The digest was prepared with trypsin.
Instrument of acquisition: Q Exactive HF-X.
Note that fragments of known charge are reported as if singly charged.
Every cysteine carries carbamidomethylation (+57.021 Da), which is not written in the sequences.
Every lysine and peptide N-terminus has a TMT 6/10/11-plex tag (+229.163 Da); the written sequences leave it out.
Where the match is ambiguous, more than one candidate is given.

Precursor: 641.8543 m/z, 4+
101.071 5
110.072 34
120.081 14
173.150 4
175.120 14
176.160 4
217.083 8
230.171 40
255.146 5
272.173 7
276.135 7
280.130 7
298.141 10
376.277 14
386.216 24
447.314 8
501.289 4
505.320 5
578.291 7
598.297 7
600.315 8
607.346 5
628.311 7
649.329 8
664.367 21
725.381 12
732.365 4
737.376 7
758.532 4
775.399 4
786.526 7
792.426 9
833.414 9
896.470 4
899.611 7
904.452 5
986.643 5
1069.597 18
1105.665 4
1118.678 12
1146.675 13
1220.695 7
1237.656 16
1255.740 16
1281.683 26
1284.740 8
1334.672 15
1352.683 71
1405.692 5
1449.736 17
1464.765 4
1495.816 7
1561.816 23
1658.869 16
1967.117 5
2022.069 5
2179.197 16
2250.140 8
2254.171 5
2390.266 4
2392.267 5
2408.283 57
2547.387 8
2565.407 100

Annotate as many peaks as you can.
y1 +R = 175.12 | y2 +P = 272.17 | y3 +N = 386.22 | y5 +PD = 598.30 | y7 +KN = 1069.60 | y9 +PD = 1281.68 | b3 +QKA = 786.53 | b4 +L = 899.61 | b5 +S = 986.64 | b6 +C = 1146.68 | b9 +HPD = 1495.82 | b11 +KN = 1967.12 | b13 +PD = 2179.20 | y2-17 = 255.15 | a3 = 758.53 | a6 = 1118.68 | internal PDKNPD = 896.47 | imm Q = 101.07 | imm H = 110.07 | intact tag = 230.17

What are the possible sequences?
QKALSCHPDKNPDNPR, 0.99

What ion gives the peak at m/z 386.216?
m/z 386.216: y3, the last 3 residues (NPR), charge 1+.

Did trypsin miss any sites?
The sequence shows 2: after K2 and K10.

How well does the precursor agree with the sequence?
Theoretical m/z 641.8547; mass error -0.7 ppm.